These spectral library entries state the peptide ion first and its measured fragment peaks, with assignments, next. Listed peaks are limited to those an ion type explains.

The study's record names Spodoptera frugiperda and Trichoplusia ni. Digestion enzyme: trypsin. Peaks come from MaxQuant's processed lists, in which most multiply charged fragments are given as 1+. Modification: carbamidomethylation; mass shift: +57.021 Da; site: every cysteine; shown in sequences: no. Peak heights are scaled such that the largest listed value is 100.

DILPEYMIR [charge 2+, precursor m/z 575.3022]
1) 136.076 | 5 [imm Y]
2) 158.092 | 1 [y1-NH3]
3) 175.119 | 13 [y1]
4) 183.149 | 2 [internal-LP-CO]
5) 199.108 | 9 [internal-PE-CO]
6) 201.123 | 84 [a2]
7) 211.144 | 1 [internal-LP]
8) 227.103 | 12 [internal-PE]
9) 229.118 | 37 [b2]
10) 271.176 | 4 [y2-NH3]
11) 288.203 | 2 [y2]
12) 293.112 | 1 [internal-EY]
13) 295.111 | 2 [internal-YM]
14) 390.166 | 11 [internal-PEY]
15) 402.216 | 1 [y3-NH3]
16) 419.243 | 4 [y3]
17) 521.206 | 5 [internal-PEYM]
18) 565.280 | 2 [y4-NH3]
19) 582.307 | 29 [y4]
20) 634.289 | 2 [internal-PEYMI]
21) 693.334 | 2 [y5-H2O]
22) 711.349 | 19 [y5]
23) 790.391 | 2 [y6-H2O]
24) 791.376 | 4 [y6-NH3]
25) 808.401 | 100 [y6]
26) 921.485 | 13 [y7]
Chance of being right: 90%
Runners-up: DILPEYMLR (5%)

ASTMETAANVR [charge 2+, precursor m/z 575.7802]
1) 112.087 | 7 [imm R-NH3]
2) 131.082 | 9 [a2]
3) 141.066 | 9 [b2-H2O]
4) 158.092 | 14 [y1-NH3]
5) 159.076 | 11 [b2]
6) 175.119 | 90 [y1]
7) 226.118 | 15 [internal-TAA-H2O]
8) 242.114 | 50 [b3-H2O]
9) 244.130 | 10 [internal-TAA]
10) 388.234 | 8 [y3]
11) 459.268 | 35 [y4]
12) 530.305 | 42 [y5]
13) 631.355 | 94 [y6]
14) 742.385 | 62 [y7-H2O]
15) 760.394 | 100 [y7]
16) 891.435 | 43 [y8]
17) 992.483 | 13 [y9]
Chance of being right: 99%